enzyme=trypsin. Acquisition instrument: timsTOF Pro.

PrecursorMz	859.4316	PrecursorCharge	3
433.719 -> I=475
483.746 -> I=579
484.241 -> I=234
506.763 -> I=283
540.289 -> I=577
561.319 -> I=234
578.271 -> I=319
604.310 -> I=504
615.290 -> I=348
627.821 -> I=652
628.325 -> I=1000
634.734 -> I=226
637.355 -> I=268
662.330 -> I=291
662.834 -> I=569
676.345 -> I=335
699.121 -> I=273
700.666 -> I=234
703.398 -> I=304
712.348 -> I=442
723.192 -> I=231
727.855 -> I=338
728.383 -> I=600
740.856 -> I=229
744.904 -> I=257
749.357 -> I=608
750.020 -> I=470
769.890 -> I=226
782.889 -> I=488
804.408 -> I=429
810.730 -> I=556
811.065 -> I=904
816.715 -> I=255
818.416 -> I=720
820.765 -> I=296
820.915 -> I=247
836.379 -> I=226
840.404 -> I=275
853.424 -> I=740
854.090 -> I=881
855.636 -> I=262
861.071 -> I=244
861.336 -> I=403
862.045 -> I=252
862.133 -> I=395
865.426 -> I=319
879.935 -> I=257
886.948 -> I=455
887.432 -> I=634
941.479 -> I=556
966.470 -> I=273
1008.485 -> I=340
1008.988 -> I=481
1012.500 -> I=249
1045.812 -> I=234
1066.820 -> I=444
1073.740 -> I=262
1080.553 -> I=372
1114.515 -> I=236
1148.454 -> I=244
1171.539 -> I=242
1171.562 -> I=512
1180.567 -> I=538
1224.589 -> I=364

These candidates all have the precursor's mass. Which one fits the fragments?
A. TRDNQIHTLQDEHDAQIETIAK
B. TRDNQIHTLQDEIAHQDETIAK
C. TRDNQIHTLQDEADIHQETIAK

Best fit: B

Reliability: 0.99
Fragment ions:
483.746 b8^2+
506.763 y9^2+
540.289 b9^2+
561.319 y5
604.310 b10^2+
615.290 b5
627.821 y11^2+
628.325 y11^2+ iso1
676.345 y6
728.383 b6
740.856 y13-NH3^2+
749.357 y13^2+
782.889 b13^2+
804.408 y7
818.416 b14^2+
853.424 precursor-H2O^3+
865.426 b7
886.948 b15^2+
941.479 y8
966.470 b8
1008.485 b17^2+
1008.988 b17^2+ iso1
1012.500 y9
1114.515 b19-H2O^2+
1171.562 b20-NH3^2+